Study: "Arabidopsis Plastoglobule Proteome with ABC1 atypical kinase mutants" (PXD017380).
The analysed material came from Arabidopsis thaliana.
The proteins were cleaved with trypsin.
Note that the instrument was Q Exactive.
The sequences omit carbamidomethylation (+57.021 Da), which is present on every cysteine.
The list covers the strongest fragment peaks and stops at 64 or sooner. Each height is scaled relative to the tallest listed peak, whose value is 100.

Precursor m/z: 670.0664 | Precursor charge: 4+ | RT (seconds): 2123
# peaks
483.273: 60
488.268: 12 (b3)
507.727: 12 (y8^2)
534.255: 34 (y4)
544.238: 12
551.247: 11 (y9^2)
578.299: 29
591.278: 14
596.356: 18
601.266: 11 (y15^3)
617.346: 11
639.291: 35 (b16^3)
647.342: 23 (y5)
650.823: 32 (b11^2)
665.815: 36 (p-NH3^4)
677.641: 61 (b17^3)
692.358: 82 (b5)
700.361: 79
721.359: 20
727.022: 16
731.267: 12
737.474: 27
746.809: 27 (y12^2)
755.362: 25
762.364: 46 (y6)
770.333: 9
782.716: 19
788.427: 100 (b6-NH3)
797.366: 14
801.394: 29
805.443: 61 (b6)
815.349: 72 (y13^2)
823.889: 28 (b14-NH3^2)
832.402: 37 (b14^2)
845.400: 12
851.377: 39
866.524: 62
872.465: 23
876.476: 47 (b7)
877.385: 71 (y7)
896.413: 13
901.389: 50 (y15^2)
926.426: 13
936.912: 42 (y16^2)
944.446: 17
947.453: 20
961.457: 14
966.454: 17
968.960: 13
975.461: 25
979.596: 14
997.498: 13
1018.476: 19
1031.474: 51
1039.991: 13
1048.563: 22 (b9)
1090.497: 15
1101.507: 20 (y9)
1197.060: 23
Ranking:
1. RIW[Dioxidation]FGIATAHDFESHDDITEER (prob. 85%)
2. something else (prob. 15%)
Chemical formula: C117H169N33O40 | Calculated mass: 2676.2205 Da | Explained intensity: 54% | Cleavages seen: 13 of 21 | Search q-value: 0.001 | Order taken from the database: R1-W3, F4-G5, T8-A9, F12-E13, T19-R22